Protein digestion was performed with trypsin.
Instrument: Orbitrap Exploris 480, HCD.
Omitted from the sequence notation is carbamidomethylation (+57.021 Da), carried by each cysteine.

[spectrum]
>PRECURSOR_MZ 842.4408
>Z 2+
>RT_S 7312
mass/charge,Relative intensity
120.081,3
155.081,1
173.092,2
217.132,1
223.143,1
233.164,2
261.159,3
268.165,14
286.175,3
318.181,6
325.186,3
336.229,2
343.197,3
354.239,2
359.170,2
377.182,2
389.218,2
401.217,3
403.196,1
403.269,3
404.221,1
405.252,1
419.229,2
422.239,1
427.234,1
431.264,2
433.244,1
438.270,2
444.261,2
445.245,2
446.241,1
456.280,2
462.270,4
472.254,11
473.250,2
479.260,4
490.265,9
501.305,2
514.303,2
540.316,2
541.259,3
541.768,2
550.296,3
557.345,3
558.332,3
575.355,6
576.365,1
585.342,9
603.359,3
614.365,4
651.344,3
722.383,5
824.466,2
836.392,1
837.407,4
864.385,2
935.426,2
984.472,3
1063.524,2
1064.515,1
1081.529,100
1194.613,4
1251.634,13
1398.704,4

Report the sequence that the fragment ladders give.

For precursor m/z 842.4408 and charge 2+: neutral mass 1682.867 Da.

From the C-terminus, the y series, with water plus one proton (19.018) as its origin:
y(n) 422.239: +403.221 = a gap (residues unknown)
y(n) 479.260: +57.021 = G
y(n) 550.296: +71.036 = A
y(n) 651.344: +101.048 = T
y(n) 722.383: +71.039 = A
y(n) 837.407: +115.024 = D
y(n) 984.472: +147.065 = F
y(n) 1081.529: +97.057 = P
y(n) 1194.613: +113.084 = L/I
y(n) 1251.634: +57.021 = G
y(n) 1398.704: +147.070 = F
The gap from the last y ion to the whole peptide (MH+) is 285.17, which corresponds to a gap (residues unknown)

The b ladder begins at 1.007 (a proton) and is read from the N-terminus:
b2 173.092: +172.085 = perhaps A + T (order unknown)
b3 286.175: +113.083 = L/I
b4 433.244: +147.069 = F
b5 490.265: +57.021 = G

From these steps alone: [gap 172.085]LFGLPFDATAG[gap 403.221]. L stands for leucine or isoleucine, which have the same mass.

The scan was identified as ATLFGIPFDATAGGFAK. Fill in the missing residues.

172.085: AT, 172.085 by calculation
403.221: GFAK, 403.222 by calculation
Peptide mass: 1682.867 Da (calculated).

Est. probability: 99%
Fragment ions: 120.081 is imm F | 155.081 is b2-18 | 173.092 is b2 | 233.164 is int LF-28 | 261.159 is int LF | 268.165 is b3-18 | 286.175 is b3 | 318.181 is int LFG | 405.252 is a4 | 419.229 is int TLFG | 422.239 is y4 | 431.264 is int LFGI | 433.244 is b4 | 462.270 is a5 | 472.254 is b5-18 | 479.260 is y5 | 490.265 is b5 | 550.296 is y6 | 585.342 is b6-18 | 651.344 is y7 | 722.383 is y8 | 837.407 is y9 | 984.472 is y10 | 1063.524 is y11-18 | 1081.529 is y11 | 1194.613 is y12 | 1251.634 is y13 | 1398.704 is y14